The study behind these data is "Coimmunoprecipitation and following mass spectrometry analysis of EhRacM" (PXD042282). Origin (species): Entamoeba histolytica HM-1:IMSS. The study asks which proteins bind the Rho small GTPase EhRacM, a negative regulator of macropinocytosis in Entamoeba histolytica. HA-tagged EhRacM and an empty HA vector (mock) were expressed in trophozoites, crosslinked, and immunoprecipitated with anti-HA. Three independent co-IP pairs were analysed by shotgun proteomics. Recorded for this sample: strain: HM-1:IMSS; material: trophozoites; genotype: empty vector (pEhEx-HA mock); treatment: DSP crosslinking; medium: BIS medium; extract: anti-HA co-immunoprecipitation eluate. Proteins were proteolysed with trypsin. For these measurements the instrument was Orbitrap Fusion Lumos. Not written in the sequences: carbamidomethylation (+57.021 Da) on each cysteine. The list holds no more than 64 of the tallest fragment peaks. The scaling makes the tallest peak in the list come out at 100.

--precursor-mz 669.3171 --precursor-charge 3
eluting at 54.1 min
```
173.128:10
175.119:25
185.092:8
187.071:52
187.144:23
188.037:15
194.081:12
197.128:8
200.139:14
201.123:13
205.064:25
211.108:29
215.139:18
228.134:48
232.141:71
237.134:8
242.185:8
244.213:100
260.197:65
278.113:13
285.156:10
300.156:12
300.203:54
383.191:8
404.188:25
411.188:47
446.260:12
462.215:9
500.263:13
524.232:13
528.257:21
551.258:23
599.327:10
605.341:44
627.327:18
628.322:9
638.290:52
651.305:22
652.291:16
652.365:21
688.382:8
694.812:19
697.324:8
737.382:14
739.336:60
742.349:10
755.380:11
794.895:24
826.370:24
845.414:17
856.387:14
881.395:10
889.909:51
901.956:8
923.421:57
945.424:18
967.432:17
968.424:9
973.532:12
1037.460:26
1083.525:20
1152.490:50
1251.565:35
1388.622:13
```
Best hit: VQGYGLHVDNPSTSFGDGR
P(correct): 99%
Competing matches: none
Error: +0.3 ppm
Explained intensity: 48%
Backbone bonds with an ion: 14 of 18
Protein: Actinin-like protein, putative (EHI_155290, C4LW82)
Location: 148-166
Taxon: Entamoeba histolytica
Neutral mass: 2004.929 Da
Marked peaks: 175.119 = y_1, 185.092 = internal PS, 200.139 = a_2, 211.108 = b_2-NH3, 228.134 = b_2, 232.141 = y_2, 237.134 = internal HV, 278.113 = internal GYG, 285.156 = b_3, 404.188 = y_4, 462.215 = y_9²⁺, 551.258 = y_5, 638.290 = y_6, 694.812 = y_13²⁺, 739.336 = y_7, 742.349 = y_14-H2O²⁺, 755.380 = b_7, 826.370 = y_8, 881.395 = y_17-NH3²⁺, 889.909 = y_17²⁺, 923.421 = y_9, 945.424 = y_18-NH3²⁺, 1037.460 = y_10, 1083.525 = b_10, 1152.490 = y_11, 1251.565 = y_12, 1388.622 = y_13